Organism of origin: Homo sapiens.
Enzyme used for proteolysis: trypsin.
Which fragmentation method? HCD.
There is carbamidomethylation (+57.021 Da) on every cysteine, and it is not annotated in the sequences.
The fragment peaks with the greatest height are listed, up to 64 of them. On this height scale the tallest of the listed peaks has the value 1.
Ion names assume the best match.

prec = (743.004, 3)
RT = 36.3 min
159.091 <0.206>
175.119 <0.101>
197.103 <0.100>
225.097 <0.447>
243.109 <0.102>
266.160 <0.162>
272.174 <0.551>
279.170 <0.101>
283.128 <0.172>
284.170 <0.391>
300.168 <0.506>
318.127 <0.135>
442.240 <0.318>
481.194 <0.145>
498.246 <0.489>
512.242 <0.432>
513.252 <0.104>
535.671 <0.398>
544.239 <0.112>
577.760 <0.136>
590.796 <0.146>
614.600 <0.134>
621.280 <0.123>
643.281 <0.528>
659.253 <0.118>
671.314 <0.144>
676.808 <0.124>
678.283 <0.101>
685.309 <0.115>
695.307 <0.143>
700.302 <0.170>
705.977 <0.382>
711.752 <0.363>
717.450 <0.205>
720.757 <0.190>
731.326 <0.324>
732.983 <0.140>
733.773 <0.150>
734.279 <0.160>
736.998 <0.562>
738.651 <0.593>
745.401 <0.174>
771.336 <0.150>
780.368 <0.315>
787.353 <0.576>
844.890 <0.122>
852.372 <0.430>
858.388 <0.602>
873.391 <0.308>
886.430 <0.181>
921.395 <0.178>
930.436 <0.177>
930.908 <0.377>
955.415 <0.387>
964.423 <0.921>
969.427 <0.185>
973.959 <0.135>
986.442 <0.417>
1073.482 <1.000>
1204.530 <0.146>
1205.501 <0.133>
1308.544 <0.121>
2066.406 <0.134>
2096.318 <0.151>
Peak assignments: 159.091 is W immonium, 197.103 is int. SH-28, 225.097 is int. SH, 266.160 is y2-18, 272.174 is a2, 284.170 is y2, 300.168 is b2, 442.240 is y4, 512.242 is b8(2+), 577.760 is b9(2+), 621.280 is b10(2+), 643.281 is y17(3+), 676.808 is b11-17(2+), 685.309 is b11(2+), 736.998 is precursor-18(3+), 787.353 is y7, 852.372 is y15(2+), 858.388 is y8, 886.430 is b7, 955.415 is y17-18(2+), 964.423 is y17(2+), 969.427 is y9-17, 986.442 is y9, 1073.482 is y10, 1204.530 is y11
Putative IDs: {"LWSHFQSHMSQASEESAHK": "99%"}
Modified residues: none | Elemental formula: C96H139N29O31S | Calculated mass: 2225.9912 Da | Matched intensity: 55% | Backbone bonds with an ion: 10 of 18 | Neutral mass: 2225.990 Da | Order not shown by the fragments: L1-W2, S3-H4, F5-S7, S13-E15, S16-A17, H18-K19